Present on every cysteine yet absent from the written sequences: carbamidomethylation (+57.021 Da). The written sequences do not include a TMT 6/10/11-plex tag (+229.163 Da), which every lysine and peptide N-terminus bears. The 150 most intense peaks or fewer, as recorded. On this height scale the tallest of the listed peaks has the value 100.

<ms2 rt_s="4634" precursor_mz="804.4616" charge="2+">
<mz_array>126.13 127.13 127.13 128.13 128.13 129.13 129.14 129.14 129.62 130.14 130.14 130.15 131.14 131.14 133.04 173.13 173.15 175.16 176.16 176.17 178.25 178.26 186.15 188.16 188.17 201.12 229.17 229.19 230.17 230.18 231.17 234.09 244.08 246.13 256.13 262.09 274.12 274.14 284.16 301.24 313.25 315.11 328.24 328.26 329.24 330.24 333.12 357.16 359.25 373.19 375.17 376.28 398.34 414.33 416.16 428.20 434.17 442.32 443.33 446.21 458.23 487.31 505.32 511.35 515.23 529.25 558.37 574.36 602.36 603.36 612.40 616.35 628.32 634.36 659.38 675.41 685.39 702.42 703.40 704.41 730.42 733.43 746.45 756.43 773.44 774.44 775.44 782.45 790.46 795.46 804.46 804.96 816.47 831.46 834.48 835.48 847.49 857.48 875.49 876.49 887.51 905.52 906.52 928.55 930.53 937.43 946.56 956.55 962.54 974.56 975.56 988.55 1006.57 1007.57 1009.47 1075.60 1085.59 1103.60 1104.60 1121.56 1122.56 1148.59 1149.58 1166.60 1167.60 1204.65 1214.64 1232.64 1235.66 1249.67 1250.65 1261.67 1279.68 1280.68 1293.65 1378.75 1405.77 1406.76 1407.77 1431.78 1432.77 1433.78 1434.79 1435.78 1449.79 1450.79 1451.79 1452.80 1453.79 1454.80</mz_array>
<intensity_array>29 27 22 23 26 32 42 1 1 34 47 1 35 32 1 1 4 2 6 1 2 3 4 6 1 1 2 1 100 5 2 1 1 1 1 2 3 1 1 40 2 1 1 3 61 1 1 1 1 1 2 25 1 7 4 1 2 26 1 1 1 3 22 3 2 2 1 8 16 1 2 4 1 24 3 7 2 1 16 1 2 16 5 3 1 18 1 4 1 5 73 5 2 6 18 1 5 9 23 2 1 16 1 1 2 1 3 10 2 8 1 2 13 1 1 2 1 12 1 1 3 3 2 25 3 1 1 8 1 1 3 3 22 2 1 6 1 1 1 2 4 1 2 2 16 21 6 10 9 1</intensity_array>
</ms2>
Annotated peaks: 230.17 [cleaved tag], 804.46 [p++], 329.24 [b1], 130.14 [reporter ion], 129.14 [reporter ion], 301.24 [a1], 131.14 [reporter ion], 130.14 [reporter ion], 129.13 [reporter ion], 131.14 [reporter ion], 126.13 [reporter ion], 127.13 [reporter ion], 128.13 [reporter ion], 442.32 [b2], 1166.60 [y8], 376.28 [y1], 634.36 [y3], 875.49 [b6], 128.13 [reporter ion], 1279.68 [y9], 127.13 [reporter ion], 505.32 [y2], 834.48 [y5], 774.44 [b5], 602.36 [b3], 905.52 [y6], 703.40 [b4], 733.43 [y4], 1006.57 [y7], 1103.60 [b8], 956.55 [b7-H2O], 857.48 [b6-H2O], 1232.64 [b9], 574.36 [a3], 974.56 [b7], 675.41 [a4], 414.33 [a2], 847.49 [a6], 804.96 [p++ iso1], 746.45 [a5], 795.46 [p-H2O++], 616.35 [y3-H2O], 274.12 [IC internal], 946.56 [a7], 1148.59 [y8-H2O], 756.43 [b5-H2O], 1261.67 [y9-H2O], 487.31 [y2-H2O], 1167.60 [y8 iso1], 262.09 [CT internal], 434.17 [CTAT internal], 375.17 [ICT internal], 685.39 [b4-H2O], 816.47 [y5-H2O], 988.55 [y7-H2O], 1280.68 [y9 iso1], 876.49 [b6 iso1], 231.17 [cleaved tag iso1], 1075.60 [a8], 887.51 [y6-H2O], 315.11 [CTA-H2O internal], 256.13 [TAT-H2O internal], 330.24 [b1 iso1], 775.44 [b5 iso1], 333.12 [CTA internal], 130.15 [reporter ion], 244.08 [CT-H2O internal], 133.04 [imm(C(cam))], 234.09 [CT-CO internal], 1104.60 [b8 iso1], 201.12 [TV internal], 446.21 [ICTA internal], 357.16 [ICT-H2O internal], 443.33 [b2 iso1], 129.14 [reporter ion], 975.56 [b7 iso1], 173.13 [TV-CO internal], 246.13 [IC-CO internal], 704.41 [b4 iso1], 1085.59 [b8-H2O], 906.52 [y6 iso1], 1007.57 [y7 iso1], 1214.64 [b9-H2O], 1204.65 [a9], 603.36 [b3 iso1], 835.48 [y5 iso1], 274.14 [TAT internal], 359.25 [y1-NH3]
Putative peptide: VICTATVEEK (99%)
Monoisotopic mass: 1606.9006 Da; Mass error: +5.0 ppm; Share of listed intensity explained: 85%; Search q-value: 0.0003; From protein: Ribonuclease PH (rph, B8FVJ2); Protein positions: 38-47; Protein's organism: Desulfitobacterium hafniense; Measured neutral mass: 1606.909 Da; Order taken from the database: none

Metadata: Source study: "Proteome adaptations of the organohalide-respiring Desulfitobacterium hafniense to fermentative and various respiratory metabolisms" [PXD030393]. Origin (species): Desulfitobacterium hafniense DCB-2. Experimental condition: strain: DCB-2; material: cells; extract: OFF-Gel peptide fraction; fraction: 03. Protease for the digest: trypsin. Acquisition details: instrument Orbitrap Fusion Lumos, fragmentation HCD.